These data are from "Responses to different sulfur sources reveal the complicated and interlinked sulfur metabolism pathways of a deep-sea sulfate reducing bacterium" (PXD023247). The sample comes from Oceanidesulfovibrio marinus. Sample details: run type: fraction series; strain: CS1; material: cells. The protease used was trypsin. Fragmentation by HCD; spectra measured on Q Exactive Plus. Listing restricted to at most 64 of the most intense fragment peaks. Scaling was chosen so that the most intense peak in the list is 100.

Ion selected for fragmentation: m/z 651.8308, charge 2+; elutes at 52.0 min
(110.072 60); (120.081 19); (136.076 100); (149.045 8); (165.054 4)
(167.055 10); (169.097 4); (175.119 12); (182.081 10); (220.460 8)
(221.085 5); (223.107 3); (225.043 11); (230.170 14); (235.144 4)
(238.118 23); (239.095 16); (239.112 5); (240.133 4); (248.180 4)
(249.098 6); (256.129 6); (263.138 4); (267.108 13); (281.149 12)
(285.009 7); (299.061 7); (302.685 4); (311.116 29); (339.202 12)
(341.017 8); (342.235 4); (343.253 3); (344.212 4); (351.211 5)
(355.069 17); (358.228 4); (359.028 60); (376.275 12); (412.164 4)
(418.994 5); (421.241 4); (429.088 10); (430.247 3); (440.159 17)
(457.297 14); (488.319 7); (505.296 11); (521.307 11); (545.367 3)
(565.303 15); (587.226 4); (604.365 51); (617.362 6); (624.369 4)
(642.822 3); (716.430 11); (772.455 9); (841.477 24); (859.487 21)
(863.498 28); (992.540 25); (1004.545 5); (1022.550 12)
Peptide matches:
#1 (ac)-MHEFVELLSR 0.99
Molecular formula: C58H91N15O17S
Precursor error: +2.5 ppm
Matched intensity: 29%
Bond coverage: 7 of 9
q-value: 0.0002
Taxon: Oceanidesulfovibrio marinus
Precursor neutral mass: 1301.647 Da
Fragment assignments:
| m/z | ion |
|---|---|
| 110.07 | immonium H |
| 120.08 | immonium F |
| 175.12 | y(1) |
| 311.12 | b(2) |
| 412.16 | a(3) |
| 440.16 | b(3) |
| 488.32 | y(4) |
| 565.30 | y(9)++ |
| 587.23 | b(4) |
| 617.36 | y(5) |
| 642.82 | precursor-H2O++ |
| 716.43 | y(6) |
| 863.50 | y(7) |
| 992.54 | y(8) |